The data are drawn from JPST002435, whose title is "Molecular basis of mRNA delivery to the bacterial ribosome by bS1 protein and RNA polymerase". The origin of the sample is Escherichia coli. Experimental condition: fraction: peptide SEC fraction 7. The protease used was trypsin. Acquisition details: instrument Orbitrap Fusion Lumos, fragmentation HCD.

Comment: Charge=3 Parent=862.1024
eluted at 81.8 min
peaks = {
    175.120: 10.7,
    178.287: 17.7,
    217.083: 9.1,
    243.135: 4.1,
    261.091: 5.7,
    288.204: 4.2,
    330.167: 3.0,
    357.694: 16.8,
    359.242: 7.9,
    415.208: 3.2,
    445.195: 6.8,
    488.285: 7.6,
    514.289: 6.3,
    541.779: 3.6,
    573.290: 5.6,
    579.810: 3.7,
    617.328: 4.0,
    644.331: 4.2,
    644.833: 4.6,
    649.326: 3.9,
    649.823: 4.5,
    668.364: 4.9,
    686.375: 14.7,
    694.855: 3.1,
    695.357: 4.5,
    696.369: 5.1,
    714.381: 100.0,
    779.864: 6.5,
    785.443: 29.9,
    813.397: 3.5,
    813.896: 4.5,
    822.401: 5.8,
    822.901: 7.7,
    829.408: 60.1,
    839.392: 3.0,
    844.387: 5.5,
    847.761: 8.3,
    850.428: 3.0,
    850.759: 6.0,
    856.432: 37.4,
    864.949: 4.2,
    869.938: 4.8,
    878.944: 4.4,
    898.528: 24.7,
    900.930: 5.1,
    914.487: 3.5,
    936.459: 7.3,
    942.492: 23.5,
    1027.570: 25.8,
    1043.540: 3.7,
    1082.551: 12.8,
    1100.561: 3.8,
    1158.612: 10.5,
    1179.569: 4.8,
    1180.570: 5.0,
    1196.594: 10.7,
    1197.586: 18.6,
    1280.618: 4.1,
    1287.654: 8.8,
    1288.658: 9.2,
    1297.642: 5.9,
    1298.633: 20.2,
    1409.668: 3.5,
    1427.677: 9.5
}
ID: no confident match
Measured neutral mass: 2583.285 Da